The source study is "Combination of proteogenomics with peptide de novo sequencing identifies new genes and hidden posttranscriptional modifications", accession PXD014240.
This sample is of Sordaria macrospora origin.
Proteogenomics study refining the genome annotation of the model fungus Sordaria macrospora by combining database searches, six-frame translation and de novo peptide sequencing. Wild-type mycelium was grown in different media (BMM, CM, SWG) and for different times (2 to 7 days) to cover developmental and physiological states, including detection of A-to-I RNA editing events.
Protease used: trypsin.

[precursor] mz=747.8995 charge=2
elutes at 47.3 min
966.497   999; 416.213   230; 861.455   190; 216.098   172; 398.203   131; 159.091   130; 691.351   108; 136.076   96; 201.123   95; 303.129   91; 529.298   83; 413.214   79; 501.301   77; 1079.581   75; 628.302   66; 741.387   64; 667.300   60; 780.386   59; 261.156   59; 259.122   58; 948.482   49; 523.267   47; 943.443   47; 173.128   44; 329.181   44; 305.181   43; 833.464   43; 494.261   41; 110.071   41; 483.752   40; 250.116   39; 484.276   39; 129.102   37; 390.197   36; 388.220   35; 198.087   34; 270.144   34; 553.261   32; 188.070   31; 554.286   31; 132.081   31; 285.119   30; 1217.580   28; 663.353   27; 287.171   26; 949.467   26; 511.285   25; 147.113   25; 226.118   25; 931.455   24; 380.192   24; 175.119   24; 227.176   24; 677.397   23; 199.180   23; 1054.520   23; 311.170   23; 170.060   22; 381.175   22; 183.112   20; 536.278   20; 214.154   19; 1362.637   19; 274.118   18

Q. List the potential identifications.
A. LSSQIPQLSQHGIS
How sure: very high
Runners-up: nothing close

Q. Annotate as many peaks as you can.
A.
* 413.214 = y4
* 628.302 = y6
* 741.387 = y7
* 966.497 = y9
* 483.752 = y9++
* 1079.581 = y10
* 691.351 = y13++
* 201.123 = b2
* 416.213 = b4
* 529.298 = b5
* 948.482 = y9-H2O
* 949.467 = y9-NH3
* 183.112 = b2-H2O
* 270.144 = b3-H2O
* 398.203 = b4-H2O
* 511.285 = b5-H2O
* 173.128 = a2
* 388.220 = a4
* 501.301 = a5
* 198.087 = int SQ-H2O
* 216.098 = int SQ
* 226.118 = int PQ
* 285.119 = int SSQ-H2O
* 303.129 = int SSQ
* 311.170 = int SQI-H2O
* 329.181 = int SQI
* 110.071 = immonium H

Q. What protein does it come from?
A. Glycosyl hydrolase family 13 catalytic domain-containing protein (SMACR_08188, A0A8S8ZMW5), residues 47 to 60.

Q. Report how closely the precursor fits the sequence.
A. From the calculated m/z, 747.8992, an error of +0.4 ppm follows.